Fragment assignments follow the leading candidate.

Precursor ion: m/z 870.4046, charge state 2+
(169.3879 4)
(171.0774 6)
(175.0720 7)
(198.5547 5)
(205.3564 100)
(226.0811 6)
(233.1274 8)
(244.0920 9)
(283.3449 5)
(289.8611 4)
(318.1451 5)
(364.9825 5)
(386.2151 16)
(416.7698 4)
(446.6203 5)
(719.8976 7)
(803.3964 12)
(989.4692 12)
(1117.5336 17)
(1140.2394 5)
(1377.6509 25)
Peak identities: y4 = 386.2151, y8 = 803.3964, y9 +W = 989.4692, y11 +GA = 1117.5336, y13 +PY = 1377.6509, b2 +SS = 175.0720, b3-H2O = 244.0920, int(PYG) = 318.1451
Peptide call: SSSTPYGAWTTNTPGGR
Certainty: fairly confident
Modified residues: none; Elemental formula: C74H110N22O27; Theoretical neutral mass: 1738.7911 Da; Error: +2.1 ppm; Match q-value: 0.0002; Protein: Ketoisovalerate oxidoreductase subunit VorB (vorB, Q51802); Protein's organism: Pyrococcus furiosus; Precursor neutral mass: 1738.795 Da; Order not shown by the fragments: S3-T4, P5-Y6, G7-A8, T10-T13, P14-R17

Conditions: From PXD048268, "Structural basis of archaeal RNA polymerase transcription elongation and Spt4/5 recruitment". Sample origin: Pyrococcus furiosus. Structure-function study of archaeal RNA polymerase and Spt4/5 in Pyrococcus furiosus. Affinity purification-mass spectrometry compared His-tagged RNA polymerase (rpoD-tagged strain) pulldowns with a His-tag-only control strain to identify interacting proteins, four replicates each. Sample conditions: strain: HisOnly; material: His-tag affinity eluate from cell lysate; genotype: plasmid expressing 6xHis-tag only; treatment: pulldown bait: His-tag only (control); time: 12 hours growth; medium: half-strength SME with yeast extract, peptone, pyruvate; setting: 95 °C, anaerobic. The peptides come from proteins digested with trypsin. These spectra were measured on Q Exactive HF.